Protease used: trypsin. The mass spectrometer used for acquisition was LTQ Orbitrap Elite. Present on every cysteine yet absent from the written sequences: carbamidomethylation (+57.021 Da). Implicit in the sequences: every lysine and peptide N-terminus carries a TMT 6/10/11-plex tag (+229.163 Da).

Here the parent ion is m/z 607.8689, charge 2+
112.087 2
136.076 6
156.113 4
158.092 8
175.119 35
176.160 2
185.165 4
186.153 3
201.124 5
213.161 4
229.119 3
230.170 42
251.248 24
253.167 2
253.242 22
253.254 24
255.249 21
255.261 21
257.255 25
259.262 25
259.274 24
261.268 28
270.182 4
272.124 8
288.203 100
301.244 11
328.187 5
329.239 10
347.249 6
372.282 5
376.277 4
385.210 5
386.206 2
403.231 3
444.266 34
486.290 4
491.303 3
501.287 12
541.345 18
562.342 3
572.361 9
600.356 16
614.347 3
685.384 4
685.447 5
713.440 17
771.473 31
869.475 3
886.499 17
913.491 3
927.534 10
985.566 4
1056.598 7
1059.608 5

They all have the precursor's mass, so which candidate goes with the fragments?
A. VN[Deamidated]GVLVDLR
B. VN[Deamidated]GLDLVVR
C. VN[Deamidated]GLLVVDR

Candidate A. The number of matched b and y ions is 11 for A, 6 for B and 6 for C.

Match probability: 99%
Peaks accounted for:
175.119,y1
288.203,y2
403.231,y3
771.473,y7
886.499,y8
329.239,b1
444.266,b2
501.287,b3
600.356,b4
713.440,b5
927.534,b7
158.092,y1-NH3
386.206,y3-NH3
869.475,y8-NH3
301.244,a1
572.361,a4
685.447,a5
185.165,internal VL-CO
201.124,internal DL-CO
213.161,internal VL
229.119,internal DL
270.182,internal GVL
272.124,internal N[Deamidated]GV
328.187,internal LVD
385.210,internal N[Deamidated]GVL
112.087,imm R-NH3
230.170,tag ion